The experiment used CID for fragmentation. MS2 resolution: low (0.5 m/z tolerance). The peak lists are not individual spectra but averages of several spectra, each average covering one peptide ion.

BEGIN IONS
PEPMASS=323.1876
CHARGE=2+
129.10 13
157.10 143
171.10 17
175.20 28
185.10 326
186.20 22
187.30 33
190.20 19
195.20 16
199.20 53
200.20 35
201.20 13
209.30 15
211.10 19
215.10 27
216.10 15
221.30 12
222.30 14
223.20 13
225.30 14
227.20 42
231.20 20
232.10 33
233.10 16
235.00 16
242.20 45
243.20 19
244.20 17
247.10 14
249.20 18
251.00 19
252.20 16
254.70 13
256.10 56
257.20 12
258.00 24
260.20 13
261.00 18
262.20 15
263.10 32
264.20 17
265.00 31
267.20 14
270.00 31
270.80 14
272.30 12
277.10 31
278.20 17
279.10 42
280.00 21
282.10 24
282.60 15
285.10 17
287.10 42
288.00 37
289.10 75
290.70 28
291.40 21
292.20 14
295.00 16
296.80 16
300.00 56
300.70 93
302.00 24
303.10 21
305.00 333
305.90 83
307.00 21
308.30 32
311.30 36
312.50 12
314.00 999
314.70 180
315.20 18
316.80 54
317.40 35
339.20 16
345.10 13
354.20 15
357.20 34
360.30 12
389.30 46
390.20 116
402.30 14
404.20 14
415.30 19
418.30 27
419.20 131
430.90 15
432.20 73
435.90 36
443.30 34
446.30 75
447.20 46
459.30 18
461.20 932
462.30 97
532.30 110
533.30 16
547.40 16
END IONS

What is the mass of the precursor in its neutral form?
First m/z − 1.00728, then × 2: 644.361 Da.

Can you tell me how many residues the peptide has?
7 amino acid residues.

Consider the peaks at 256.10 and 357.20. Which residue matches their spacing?
The gap equals 101.10 and corresponds to threonine (T), which has a residue mass of 101.05.

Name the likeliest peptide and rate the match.
IAATGGR [very high, 99%]

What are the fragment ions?
157.10: a2 or y1-H2O
185.10: b2
215.10: y2-NH3
232.10: y2
256.10: b3
289.10: y3
314.00: parent-H2O^2
357.20: b4
390.20: y4
461.20: y5
462.30: y5+i
532.30: y6
533.30: y6+i

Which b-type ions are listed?
b2, b3 and b4.

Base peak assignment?
It is parent-H2O^2 at m/z 314.00: the whole peptide after loss of water.